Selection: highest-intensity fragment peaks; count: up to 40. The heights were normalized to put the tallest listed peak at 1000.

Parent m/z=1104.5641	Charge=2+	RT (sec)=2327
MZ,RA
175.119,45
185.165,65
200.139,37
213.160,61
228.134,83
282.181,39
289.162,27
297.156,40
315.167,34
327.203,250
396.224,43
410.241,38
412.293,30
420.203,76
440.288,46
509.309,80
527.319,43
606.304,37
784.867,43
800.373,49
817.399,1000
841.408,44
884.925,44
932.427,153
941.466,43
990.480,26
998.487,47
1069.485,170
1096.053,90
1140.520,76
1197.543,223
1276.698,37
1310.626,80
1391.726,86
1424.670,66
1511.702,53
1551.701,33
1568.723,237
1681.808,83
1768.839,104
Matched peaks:
y1 +R	175.119
y2 +N	289.162
y3 +M	420.203
y5 +SV	606.304
y7 +PN	817.399
y8 +D	932.427
y9 +H	1069.485
y10 +A	1140.520
y11 +G	1197.543
y12 +L	1310.626
y13 +N	1424.670
y14 +S	1511.702
y15 +G	1568.723
y15++	784.867
y16 +L	1681.808
y16++	841.408
y17 +S	1768.839
y17++	884.925
y18++ +L	941.466
y19++ +N	998.487
b2 +VI	213.160
b3 +N	327.203
b4 +L	440.288
b5 +S	527.319
b13	1276.698
b14 +D	1391.726
y7-NH3	800.373
y15-NH3	1551.701
b5-H2O	509.309
a2	185.165
a4	412.293
prec-NH3++	1096.053
int IN-CO	200.139
int IN	228.134
int NLS-H2O	297.156
int NLS	315.167
Candidate: VINLSLGSNLGAHDPNSVMNR
Confidence: 0.99
Mods: none
Calculated monoisotopic mass: 2207.1117 Da
Precursor mass error: +0.9 ppm
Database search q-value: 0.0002
Observed mass: 2207.114 Da
Peptide ends: one end was not made by the enzyme
Stretches of unproven order: V1-I2, P15-N16, S17-V18

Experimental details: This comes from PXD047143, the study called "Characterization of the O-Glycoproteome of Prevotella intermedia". In terms of species, the sample is from Prevotella intermedia ATCC 25611 = DSM 20706. Sample details: strain: ATCC 25611. Digestion of the proteins employed trypsin. The peptides were measured on Orbitrap Fusion Lumos.